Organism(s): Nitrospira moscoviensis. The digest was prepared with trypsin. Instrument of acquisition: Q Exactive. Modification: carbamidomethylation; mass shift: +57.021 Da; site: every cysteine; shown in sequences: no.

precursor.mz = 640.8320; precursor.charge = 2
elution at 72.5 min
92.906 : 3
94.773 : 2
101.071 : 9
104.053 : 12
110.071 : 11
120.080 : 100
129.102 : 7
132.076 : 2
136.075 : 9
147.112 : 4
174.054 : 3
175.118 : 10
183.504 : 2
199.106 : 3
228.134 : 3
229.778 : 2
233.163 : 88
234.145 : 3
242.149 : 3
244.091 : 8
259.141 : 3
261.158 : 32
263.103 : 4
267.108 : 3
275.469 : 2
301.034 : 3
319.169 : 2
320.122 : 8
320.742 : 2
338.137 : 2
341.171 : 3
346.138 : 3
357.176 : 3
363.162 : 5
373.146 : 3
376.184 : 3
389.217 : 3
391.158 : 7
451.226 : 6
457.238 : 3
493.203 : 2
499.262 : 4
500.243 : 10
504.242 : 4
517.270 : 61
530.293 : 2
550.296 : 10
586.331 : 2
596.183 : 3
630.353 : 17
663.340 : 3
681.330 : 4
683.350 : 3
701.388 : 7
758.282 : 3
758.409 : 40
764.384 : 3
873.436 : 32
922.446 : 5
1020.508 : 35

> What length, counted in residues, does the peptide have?
It contains 12 residues.

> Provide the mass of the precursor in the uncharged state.
Evaluating 2 × (m/z − 1.00728) gives 1279.649 Da.

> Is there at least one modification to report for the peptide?
No, none.

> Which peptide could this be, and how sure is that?
FLFDGAIPTGSR, 99%

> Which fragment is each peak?
120.08 is Imm-F, 175.12 is y1, 199.11 is int. PT, 233.16 is a2, 242.15 is int. GAI, 244.09 is int. DGA, 261.16 is b2, 263.10 is int. FD, 319.17 is y3, 320.12 is int. FDG, 357.18 is int. DGAI, 376.18 is int. LFD, 391.16 is int. FDGA, 499.26 is y5-H2O, 500.24 is y5-NH3, 517.27 is y5, 630.35 is y6, 701.39 is y7, 758.41 is y8, 764.38 is b7, 873.44 is y9, 1020.51 is y10

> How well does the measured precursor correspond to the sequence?
The calculated m/z comes out at 640.8353, for an error of -5.2 ppm.

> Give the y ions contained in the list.
y1, y3, y5, y6, y7, y8, y9 and y10.